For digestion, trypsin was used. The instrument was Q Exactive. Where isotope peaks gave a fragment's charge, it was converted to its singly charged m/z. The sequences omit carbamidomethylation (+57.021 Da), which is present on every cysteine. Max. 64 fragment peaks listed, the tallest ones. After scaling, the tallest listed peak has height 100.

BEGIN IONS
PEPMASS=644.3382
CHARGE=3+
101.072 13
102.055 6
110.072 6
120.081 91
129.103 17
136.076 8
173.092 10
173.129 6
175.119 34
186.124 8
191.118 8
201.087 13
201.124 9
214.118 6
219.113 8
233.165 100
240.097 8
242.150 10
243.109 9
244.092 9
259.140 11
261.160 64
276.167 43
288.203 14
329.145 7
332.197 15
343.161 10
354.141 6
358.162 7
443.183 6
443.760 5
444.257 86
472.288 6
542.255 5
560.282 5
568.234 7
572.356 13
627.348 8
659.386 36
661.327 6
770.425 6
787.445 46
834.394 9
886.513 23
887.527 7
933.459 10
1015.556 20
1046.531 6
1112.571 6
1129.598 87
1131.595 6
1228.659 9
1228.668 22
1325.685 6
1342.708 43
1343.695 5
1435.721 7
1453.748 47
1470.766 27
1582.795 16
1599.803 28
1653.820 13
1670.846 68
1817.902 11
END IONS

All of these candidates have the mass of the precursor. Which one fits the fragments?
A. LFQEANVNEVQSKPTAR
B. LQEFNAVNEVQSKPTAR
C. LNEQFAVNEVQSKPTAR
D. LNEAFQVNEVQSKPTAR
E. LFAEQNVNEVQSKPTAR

LFAEQNVNEVQSKPTAR, candidate E. Matched b and y fragment ions: 14 for A, 12 for B, 11 for C, 11 for D and 17 for E.

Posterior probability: 98%
Assignments: y1 +R 175.119; y4 +PTA 444.257; y5 +K 572.356; y6 +S 659.386; y7 +Q 787.445; y8 +V 886.513; y8^2+ 443.760; y9 +E 1015.556; y10 +N 1129.598; y11 +V 1228.668; y12 +N 1342.708; y13 +Q 1470.766; y14 +E 1599.803; y15 +A 1670.846; y16 +F 1817.902; b2 +LF 261.160; b3 +A 332.197; y4-NH3^2+ 214.118; y10-NH3 1112.571; y12-NH3 1325.685; y13-NH3 1453.748; y14-NH3 1582.795; y15-NH3 1653.820; a2 233.165; internal TA 173.092; internal FA-CO 191.118; internal AE 201.087; internal FA 219.113; internal QN 243.109; internal NE 244.092; internal AEQ 329.145; internal VNE 343.161; Q immonium 101.072; E immonium 102.055; F immonium 120.081